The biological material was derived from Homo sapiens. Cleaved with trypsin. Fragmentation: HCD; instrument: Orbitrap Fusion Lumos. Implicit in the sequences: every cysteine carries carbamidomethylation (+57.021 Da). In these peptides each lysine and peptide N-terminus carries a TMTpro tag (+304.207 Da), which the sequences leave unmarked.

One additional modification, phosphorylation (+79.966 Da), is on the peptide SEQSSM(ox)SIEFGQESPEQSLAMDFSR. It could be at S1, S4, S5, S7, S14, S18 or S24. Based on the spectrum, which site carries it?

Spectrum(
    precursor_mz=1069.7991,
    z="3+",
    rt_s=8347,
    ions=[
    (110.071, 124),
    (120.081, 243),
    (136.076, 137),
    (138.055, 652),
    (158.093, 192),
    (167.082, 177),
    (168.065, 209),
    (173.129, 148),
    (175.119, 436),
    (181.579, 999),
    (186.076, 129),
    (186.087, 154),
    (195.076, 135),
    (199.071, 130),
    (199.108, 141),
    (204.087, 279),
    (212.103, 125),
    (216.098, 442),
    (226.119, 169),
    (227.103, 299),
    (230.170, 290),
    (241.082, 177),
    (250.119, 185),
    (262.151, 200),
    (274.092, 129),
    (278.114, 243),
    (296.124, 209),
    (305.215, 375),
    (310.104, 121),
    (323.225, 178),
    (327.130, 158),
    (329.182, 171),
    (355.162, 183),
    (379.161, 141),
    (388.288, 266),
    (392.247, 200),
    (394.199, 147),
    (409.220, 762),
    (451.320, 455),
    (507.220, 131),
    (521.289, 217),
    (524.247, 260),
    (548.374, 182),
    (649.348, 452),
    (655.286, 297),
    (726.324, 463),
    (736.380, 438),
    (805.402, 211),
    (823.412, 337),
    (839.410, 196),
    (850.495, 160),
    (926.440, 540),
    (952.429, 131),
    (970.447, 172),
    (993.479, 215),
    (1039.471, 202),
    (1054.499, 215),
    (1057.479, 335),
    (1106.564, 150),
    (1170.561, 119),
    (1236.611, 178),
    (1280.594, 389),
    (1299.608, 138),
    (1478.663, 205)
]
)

The site is S14: SEQSSM(ox)SIEFGQES(ph)PEQSLAMDFSR. Placement on S14 fits y8 at 926.440, y9 at 1054.499 and y11 at 1280.594; placement on S18 does not. Putting the modification on S14 matches b7 at 1057.479, b8 at 1170.561 and b9 at 1299.608; putting it on S7 does not. The modification must be on S14, not on S5, to fit b5 at 823.412, b7 at 1057.479 and b9 at 1299.608.

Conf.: 99%
Interpreted peaks: 409.220 [y3]; 926.440 [y8]; 726.324 [y6]; 649.348 [b3]; 216.098 [internal QS]; 736.380 [b4]; 175.119 [y1]; 1280.594 [y11]; 305.215 [cleaved tag]; 823.412 [b5]; 1057.479 [b7]; 227.103 [internal PE]; 655.286 [y5]; 524.247 [y4]; 120.081 [F immonium]; 521.289 [b2]; 993.479 [b7-CH4SO]; 1054.499 [y9]; 805.402 [b5-H2O]; 1478.663 [y13-H3PO4]; 1039.471 [b7-H2O]; 262.151 [y2]; 392.247 [b1]; 839.410 [y7]; 158.093 [y1-NH3]; 355.162 [internal PEQ]; 970.447 [b6]; 329.182 [internal QSL]; 186.087 [internal GQ]; 1106.564 [b8-CH4SO]; 199.108 [internal PE-CO]; 1299.608 [b9]; 507.220 [y4-NH3]; 952.429 [b6-H2O]; 1170.561 [b8]